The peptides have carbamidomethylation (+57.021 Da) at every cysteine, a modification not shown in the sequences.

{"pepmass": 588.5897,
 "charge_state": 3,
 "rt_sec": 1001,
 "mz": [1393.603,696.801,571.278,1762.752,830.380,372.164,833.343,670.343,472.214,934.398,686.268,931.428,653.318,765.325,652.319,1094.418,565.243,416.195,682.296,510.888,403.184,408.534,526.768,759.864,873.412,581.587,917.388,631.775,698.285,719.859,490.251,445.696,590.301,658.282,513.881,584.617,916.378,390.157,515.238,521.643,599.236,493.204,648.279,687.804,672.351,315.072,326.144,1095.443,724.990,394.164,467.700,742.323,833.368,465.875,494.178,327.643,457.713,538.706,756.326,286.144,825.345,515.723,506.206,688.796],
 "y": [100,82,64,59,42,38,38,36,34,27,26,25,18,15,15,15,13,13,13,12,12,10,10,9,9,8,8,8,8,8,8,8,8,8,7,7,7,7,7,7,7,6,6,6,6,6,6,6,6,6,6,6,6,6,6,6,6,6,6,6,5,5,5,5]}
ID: AYHPGCFTCVVCHR (secure, 99%)
Mods: only the fixed ones
Calculated monoisotopic mass: 1762.7490 Da
Matched intensity: 52%
Bonds covered: 9 of 13
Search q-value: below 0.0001
Protein match: Thyroid receptor-interacting protein 6 (Trip6, Q9Z1Y4)
Position in protein: 361-374
Order not shown by the fragments: A1-Y2, G5-C6, C12-R14
Peak assignments: 286.14 is y4²⁺, 372.16 is b3, 467.70 is b8²⁺, 472.21 is y3, 538.71 is b9-H2O²⁺, 571.28 is y4, 648.28 is y10²⁺, 653.32 is y5-NH3, 658.28 is a6, 670.34 is y5, 686.27 is b6, 687.80 is y11-H2O²⁺, 696.80 is y11²⁺, 756.33 is y12-H2O²⁺, 765.33 is y12²⁺, 830.38 is y6, 833.34 is b7, 916.38 is b8-H2O, 931.43 is y7, 934.40 is b8, 1094.42 is b9

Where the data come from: Organism of origin: Mus musculus. Experimental condition: material: bone marrow myeloma cells; treatment: immunoprecipitation with anti-YBX1 antibody; extract: YBX1 immunoprecipitate, in-gel trypsin digest. The digesting enzyme was trypsin. For these measurements the instrument was Q Exactive HF and fragmentation was done by CID.